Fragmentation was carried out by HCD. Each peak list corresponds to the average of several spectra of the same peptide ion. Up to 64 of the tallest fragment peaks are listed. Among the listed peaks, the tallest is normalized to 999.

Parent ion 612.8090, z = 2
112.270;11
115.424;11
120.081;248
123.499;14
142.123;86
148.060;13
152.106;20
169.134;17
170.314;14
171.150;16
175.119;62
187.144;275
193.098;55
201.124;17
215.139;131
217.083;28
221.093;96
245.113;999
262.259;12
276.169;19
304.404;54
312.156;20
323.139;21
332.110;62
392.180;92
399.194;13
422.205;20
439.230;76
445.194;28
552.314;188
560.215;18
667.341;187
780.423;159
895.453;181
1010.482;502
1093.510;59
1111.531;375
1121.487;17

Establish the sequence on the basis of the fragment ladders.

Precursor neutral mass is 1223.603 Da (m/z 612.8090, charge state 2+).

For the y series, read from the C-terminus and start from water plus a proton (19.018):
y1 175.119: +156.101 = R
y2 276.169: +101.050 = T
y3 439.230: +163.061 = Y
y4 552.314: +113.084 = L/I
y5 667.341: +115.027 = D
y6 780.423: +113.082 = L/I
y7 895.453: +115.030 = D
y8 1010.482: +115.029 = D
y9 1111.531: +101.049 = T
Mass difference, last y ion to MH+: 113.08 = L/I

From a start of one proton (1.007), the b ions read from the N-terminal end:
b2 215.139: +214.132 = perhaps L/I + T (order unknown)
b4 445.194: +230.055 = tentatively D + D

The assignment is ITDDLDIYTR, and calculation gives its mass as 1223.603 Da. The masses do not tell L from I, so that choice is not read from the ladders.

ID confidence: very high, 99%
Peaks accounted for:
1010.482 y8+
1111.531 y9+
187.144 a2+
552.314 y4+
667.341 y5+
895.453 y7+
780.423 y6+
215.139 b2+
392.180 DIY internal
439.230 y3+
332.110 TDD internal
175.119 y1+
1093.510 y9-H2O+
217.083 TD internal
445.194 b4+
422.205 y3-NH3+
312.156 b3-H2O+
276.169 y2+